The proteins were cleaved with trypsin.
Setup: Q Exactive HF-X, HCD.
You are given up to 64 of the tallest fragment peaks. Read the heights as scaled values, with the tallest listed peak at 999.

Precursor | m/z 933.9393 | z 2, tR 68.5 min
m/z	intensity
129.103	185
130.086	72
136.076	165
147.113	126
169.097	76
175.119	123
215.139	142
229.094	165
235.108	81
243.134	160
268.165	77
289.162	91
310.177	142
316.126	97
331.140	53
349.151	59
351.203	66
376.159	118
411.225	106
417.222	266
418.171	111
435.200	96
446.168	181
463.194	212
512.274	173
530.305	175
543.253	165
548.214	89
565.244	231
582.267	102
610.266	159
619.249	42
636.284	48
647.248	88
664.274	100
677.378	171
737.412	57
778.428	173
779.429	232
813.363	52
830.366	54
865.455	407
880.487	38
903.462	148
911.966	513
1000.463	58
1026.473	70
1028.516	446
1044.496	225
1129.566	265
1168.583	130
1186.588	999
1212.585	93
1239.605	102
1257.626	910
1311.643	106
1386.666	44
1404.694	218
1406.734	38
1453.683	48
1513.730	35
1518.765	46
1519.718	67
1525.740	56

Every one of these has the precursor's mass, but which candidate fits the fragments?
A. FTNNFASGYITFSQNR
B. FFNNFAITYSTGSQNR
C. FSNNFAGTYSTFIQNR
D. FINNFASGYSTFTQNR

Answer: C (FSNNFAGTYSTFIQNR). Matched fragment ions of the b and y series: 5 for A, 3 for B, 16 for C and 3 for D.

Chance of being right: 0.99
Labelled peaks:
mz,ion
175.119,y1
289.162,y2
417.222,y3
530.305,y4
677.378,y5
778.428,y6
865.455,y7
1028.516,y8
1129.566,y9
1186.588,y10
1257.626,y11
1404.694,y12
235.108,b2
349.151,b3
463.194,b4
610.266,b5
1168.583,y10-18
1239.605,y11-18
331.140,b3-18
446.168,b4-17
664.274,b6-17
435.200,a4
582.267,a5
229.094,int. NN
316.126,int. SNN
136.076,imm(Y)